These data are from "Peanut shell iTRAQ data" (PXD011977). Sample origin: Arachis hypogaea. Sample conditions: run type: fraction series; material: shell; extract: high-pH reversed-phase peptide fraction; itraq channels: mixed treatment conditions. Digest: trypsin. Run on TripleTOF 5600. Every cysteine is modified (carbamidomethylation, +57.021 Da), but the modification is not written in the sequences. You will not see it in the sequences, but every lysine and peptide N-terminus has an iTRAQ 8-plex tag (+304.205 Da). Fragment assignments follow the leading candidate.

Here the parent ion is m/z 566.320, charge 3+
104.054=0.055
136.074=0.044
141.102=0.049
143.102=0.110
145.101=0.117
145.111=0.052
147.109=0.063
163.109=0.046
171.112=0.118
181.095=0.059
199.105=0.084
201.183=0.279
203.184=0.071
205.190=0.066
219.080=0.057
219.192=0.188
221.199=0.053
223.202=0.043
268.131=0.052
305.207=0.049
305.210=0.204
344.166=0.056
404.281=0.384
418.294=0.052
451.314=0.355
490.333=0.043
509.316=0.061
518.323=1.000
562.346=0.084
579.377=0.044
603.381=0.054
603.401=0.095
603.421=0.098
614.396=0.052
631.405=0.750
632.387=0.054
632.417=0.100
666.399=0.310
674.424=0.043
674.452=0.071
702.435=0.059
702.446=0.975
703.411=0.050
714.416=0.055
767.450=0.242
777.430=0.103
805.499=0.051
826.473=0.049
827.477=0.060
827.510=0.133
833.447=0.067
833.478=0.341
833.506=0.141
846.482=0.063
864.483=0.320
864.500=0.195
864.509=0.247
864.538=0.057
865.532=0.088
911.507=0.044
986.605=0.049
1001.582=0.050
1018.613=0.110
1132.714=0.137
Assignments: immonium M at 104.054, cleaved tag at 305.210, b1 at 404.281, y1 at 451.314, a2 at 490.333, b2 at 518.323, y2-NH3 at 562.346, y2 at 579.377, a3 at 603.421, b3 at 631.405, y3 at 666.399, a4 at 674.452, b4 at 702.446, y4 at 767.450, b5 at 833.478, y5-H2O at 846.482, y5 at 864.509
Candidate peptides: {"VNLAMPTSQK": 0.99}
Modifications: only the fixed ones | Explained intensity: 57% | Bond coverage: 9 of 9 | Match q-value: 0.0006